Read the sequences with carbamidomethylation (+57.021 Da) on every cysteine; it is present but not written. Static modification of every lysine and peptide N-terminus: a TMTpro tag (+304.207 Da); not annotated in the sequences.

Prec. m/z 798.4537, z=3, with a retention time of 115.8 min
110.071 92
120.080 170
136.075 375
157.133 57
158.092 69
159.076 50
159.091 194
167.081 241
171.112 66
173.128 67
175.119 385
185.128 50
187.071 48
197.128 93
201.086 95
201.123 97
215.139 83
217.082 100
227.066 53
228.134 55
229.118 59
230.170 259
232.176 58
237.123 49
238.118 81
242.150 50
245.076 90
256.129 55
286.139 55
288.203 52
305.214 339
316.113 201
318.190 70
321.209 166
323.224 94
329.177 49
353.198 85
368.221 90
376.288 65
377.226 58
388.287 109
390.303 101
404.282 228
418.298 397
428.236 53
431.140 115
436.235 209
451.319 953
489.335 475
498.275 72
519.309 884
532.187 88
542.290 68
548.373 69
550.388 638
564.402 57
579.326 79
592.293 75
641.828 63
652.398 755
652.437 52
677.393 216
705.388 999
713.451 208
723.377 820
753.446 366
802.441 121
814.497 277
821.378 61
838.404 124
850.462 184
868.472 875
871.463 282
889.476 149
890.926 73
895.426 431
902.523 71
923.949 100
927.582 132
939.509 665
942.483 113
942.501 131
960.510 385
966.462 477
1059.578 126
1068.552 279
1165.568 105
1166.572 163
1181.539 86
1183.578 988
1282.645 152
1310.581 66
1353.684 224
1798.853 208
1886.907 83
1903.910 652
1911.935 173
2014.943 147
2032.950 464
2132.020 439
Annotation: 451.319 (y1), 550.388 (y2), 713.451 (y3), 814.497 (y4), 927.582 (y5), 418.298 (b1), 489.335 (b2), 652.398 (b3), 753.446 (b4), 868.472 (b5), 939.509 (b6), 1068.552 (b7), 1183.578 (b8), 1282.645 (b9), 1353.684 (b10), 850.462 (b5-H2O), 1165.568 (b8-H2O), 390.303 (a1), 286.139 (internal DVA), 316.113 (internal DAE), 431.140 (internal DAED), 136.075 (imm Y), 305.214 (cleaved tag)
Peptide call: IAYTDAEDVAILTYVK
P(correct): 99%
Mods: only the fixed ones
Molecular formula: C98[13C]14H179N19[15N]4O33
Error: +0.2 ppm
Share of listed intensity explained: 41%
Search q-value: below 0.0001
Source protein: Telomeric repeat-binding factor 2-interacting protein 1 (Terf2ip, Q91VL8)
Residues: 131-146
Species: Mus musculus
Neutral mass: 2392.339 Da

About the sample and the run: The sample was taken from Mus musculus. Recorded for this sample: material: chondrocytes; extract: total protein (unenriched); fraction: 06. The digesting enzyme was trypsin. The data come from Orbitrap Fusion Lumos.